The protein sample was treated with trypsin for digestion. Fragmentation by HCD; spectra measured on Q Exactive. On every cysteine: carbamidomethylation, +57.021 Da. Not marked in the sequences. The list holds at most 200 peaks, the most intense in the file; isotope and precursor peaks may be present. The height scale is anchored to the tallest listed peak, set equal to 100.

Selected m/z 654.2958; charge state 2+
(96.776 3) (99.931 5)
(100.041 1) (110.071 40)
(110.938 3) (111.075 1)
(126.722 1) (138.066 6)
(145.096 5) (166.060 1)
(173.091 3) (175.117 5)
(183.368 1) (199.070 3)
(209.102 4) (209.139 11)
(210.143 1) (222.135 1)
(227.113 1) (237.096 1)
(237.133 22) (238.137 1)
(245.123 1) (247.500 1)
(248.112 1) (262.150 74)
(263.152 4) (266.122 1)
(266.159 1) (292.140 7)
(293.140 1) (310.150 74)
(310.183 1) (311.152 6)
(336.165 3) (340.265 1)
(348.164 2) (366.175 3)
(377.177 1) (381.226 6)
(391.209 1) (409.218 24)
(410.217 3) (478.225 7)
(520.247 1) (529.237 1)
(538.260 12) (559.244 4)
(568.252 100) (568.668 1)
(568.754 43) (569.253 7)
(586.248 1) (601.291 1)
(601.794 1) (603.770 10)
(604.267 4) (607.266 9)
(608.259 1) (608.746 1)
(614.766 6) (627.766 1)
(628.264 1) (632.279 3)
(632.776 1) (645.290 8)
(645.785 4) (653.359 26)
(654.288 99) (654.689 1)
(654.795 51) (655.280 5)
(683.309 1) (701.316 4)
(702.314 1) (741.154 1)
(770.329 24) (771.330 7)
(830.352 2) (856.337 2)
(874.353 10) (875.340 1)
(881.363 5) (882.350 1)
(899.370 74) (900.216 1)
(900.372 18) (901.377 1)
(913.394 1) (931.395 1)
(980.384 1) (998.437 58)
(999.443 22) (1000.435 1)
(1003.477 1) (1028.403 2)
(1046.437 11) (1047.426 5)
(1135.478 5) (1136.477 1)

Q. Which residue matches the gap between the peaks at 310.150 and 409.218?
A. Observed 99.068, residue mass 99.068, matched to valine (V).

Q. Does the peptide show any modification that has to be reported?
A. The answer is no.

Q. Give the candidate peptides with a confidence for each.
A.
1. TAHVEYETDSR (confidence 0.99)

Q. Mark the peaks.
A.
- 175.117: y1
- 262.150: y2
- 377.177: y3
- 478.225: y4
- 607.266: y5
- 770.329: y6
- 899.370: y7
- 998.437: y8
- 568.252: y9^2
- 603.770: y10^2
- 173.091: b2
- 310.150: b3
- 409.218: b4
- 538.260: b5
- 701.316: b6
- 1046.437: b9
- 245.123: y2-NH3
- 881.363: y7-H2O
- 882.350: y7-NH3
- 559.244: y9-H2O^2
- 292.140: b3-H2O
- 391.209: b4-H2O
- 520.247: b5-H2O
- 683.309: b6-H2O
- 913.394: b8-H2O
- 145.096: a2
- 381.226: a4
- 645.290: precursor-H2O^2
- 209.102: AH internal
- 209.139: HV-CO internal
- 237.133: HV internal
- 348.164: HVE-H2O internal
- 366.175: HVE internal
- 529.237: HVEY internal
- 110.071: imm H
- 111.075: imm H isotope
- 210.143: HV-CO internal isotope
- 238.137: HV internal isotope
- 263.152: y2 isotope
- 293.140: b3-H2O isotope
- 311.152: b3 isotope
- 410.217: b4 isotope
- 568.754: y9^2 isotope
- 569.253: y9^2 2nd isotope
- 604.267: y10^2 isotope
- 702.314: b6 isotope
- 771.330: y6 isotope
- 900.372: y7 isotope
- 901.377: y7 2nd isotope
- 999.443: y8 isotope

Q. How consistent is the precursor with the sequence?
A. Calculation gives m/z 654.2968, hence an error of -1.5 ppm.

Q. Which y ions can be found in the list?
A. y1, y2, y3, y4, y5, y6, y7, y8, y9 and y10.

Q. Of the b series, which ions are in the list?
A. b2, b3, b4, b5, b6 and b9.

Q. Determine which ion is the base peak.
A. The annotation at m/z 568.252 is y9^2, which stands for the last 9 residues (HVEYETDSR), charge 2+.